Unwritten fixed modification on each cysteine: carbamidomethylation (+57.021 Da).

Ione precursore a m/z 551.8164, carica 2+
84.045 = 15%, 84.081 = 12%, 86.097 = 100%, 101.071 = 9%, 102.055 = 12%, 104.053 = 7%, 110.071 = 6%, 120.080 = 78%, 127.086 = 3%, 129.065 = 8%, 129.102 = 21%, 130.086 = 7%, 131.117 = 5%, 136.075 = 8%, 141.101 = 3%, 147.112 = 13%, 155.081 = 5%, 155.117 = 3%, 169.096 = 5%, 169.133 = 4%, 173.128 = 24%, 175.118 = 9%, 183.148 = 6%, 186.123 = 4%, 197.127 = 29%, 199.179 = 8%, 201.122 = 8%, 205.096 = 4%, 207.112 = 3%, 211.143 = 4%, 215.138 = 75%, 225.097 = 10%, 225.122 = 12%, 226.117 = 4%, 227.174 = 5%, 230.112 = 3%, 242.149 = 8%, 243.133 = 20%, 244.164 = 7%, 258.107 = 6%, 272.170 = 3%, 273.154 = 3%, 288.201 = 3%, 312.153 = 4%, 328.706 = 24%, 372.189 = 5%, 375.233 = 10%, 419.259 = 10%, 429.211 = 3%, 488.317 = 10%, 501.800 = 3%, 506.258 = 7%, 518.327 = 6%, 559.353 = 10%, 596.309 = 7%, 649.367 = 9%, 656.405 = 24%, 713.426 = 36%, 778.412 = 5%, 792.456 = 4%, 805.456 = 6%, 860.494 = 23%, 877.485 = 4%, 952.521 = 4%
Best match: ELFGPALSIR (99%)
Explained intensity: 66%
Cleavages seen: 8 of 9
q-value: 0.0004
Protein: Polyadenylate-binding protein (pabpc1a, A0A671V5S3)
Protein positions: 209-218
Observed mass: 1101.618 Da
Matched peaks: 84.045 is imm. E-H2O; 86.097 is imm. L/I; 102.055 is a1; 120.080 is imm. F; 127.086 is internal GP-CO; 141.101 is internal PA-CO; 155.081 is internal GP; 169.096 is internal PA; 173.128 is internal LS-CO; 175.118 is y1; 201.122 is internal LS; 205.096 is internal FG; 215.138 is a2; 225.122 is b2-H2O; 226.117 is internal GPA; 243.133 is b2; 288.201 is y2; 328.706 is y6²⁺; 372.189 is b3-H2O; 375.233 is y3; 429.211 is b4-H2O; 488.317 is y4; 559.353 is y5; 656.405 is y6; 713.426 is y7; 860.494 is y8
Probably co-isolated: EISIQEFGVMVSGKK, 3+, precursor 551.29. Ions: 147.112 is y1; 419.259 is y4; 518.327 is y5; 649.367 is y6; 805.456 is y8; 952.521 is y9

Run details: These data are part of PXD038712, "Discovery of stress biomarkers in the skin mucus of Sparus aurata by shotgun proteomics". The sample under study is from Sparus aurata. Sample conditions: material: skin mucus; treatment: hypoxia. The proteins had been digested by trypsin. For these measurements the instrument was Q Exactive.